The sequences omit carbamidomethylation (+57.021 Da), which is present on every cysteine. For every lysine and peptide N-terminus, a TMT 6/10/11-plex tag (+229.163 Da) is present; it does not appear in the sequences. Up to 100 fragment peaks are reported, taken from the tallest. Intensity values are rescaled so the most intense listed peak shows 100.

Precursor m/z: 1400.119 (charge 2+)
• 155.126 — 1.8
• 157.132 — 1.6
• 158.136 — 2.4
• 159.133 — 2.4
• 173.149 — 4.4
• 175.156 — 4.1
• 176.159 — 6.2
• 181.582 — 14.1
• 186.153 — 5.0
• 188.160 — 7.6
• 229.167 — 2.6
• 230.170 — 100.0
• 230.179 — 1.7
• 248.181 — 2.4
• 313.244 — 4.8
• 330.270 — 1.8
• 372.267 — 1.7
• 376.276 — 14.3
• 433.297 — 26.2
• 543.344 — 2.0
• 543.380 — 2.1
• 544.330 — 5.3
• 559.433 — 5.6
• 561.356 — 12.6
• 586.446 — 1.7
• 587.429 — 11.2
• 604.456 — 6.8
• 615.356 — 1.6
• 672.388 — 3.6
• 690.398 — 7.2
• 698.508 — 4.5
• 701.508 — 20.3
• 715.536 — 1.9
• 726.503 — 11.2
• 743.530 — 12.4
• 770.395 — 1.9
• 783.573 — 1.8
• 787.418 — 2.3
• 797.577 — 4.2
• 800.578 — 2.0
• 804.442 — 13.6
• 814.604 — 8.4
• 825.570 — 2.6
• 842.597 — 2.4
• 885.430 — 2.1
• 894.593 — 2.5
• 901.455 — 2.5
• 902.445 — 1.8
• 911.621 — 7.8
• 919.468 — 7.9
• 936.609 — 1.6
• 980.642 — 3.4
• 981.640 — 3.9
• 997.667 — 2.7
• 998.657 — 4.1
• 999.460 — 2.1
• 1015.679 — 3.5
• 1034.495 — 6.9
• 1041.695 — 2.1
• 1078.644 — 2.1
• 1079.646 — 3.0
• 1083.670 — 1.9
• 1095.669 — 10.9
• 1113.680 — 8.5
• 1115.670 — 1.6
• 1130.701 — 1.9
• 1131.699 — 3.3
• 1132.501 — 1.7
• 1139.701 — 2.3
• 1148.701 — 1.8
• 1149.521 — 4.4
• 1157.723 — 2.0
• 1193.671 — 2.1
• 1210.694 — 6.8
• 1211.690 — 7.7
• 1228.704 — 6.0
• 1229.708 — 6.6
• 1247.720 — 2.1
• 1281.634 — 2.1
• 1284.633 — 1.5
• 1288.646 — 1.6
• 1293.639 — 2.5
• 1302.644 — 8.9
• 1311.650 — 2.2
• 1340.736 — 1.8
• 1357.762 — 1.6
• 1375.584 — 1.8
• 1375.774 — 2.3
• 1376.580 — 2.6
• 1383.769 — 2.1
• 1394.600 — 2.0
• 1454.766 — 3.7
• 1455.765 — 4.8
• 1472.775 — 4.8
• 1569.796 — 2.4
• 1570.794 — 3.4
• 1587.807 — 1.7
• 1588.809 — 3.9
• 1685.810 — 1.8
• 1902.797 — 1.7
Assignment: KRVS[+79.9663]S[+79.9663]DDEDDDDNEQGK, 0.99
Mods: phosphorylation on S4 and phosphorylation on S5
Calculated monoisotopic mass: 2798.2253 Da
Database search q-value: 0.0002
Source protein: Translocation protein SEC63, putative (PF3D7_1318800, Q8IEC8)
Neutral mass: 2798.223 Da
Order not shown by the fragments: S4-D9
Peak assignments: tag ion = 230.170 | y1 = 376.276 | y2 = 433.297 | y3-H2O = 543.344 | y3-NH3 = 544.330 | a1 = 559.433 | y3 = 561.356 | b1 = 587.429 | y4-H2O = 672.388 | y4 = 690.398 | a2 = 715.536 | b2-NH3 = 726.503 | b2 = 743.530 | y5-NH3 = 787.418 | y5 = 804.442 | a3 = 814.604 | b3-NH3 = 825.570 | b3 = 842.597 | y6-H2O = 901.455 | y6-NH3 = 902.445 | b4-H3PO4 = 911.621 | y6 = 919.468 | y7 = 1034.495 | y8-NH3 = 1132.501 | y8 = 1149.521 | y10-H2O = 1375.584 | y10-H2O 13C = 1376.580

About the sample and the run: This sample is of Plasmodium falciparum 3D7 origin. The study examines the role of the calcium-dependent phosphatase PP7 in asexual blood-stage Plasmodium falciparum using a rapamycin-inducible DiCre gene disruption line. Schizonts from vehicle (DMSO) and rapamycin-treated PP7-HA:loxP parasites (five replicates each) were pooled into one TMT10plex set for phosphoproteomics, so each run mixes both conditions. Experimental condition: strain: 3D7 DiCre PP7-HA:loxP; material: schizonts (saponin-lysed parasite pellet); medium: RPMI 1640 with Albumax II in human erythrocytes; extract: SMOAC phosphopeptide enrichment, basic reversed-phase fractionation; tmt channels: vehicle (DMSO) vs rapamycin-induced PP7 disruption, 5 each; fraction: fraction 4. The sample was digested using trypsin. Measured on Orbitrap Eclipse (HCD).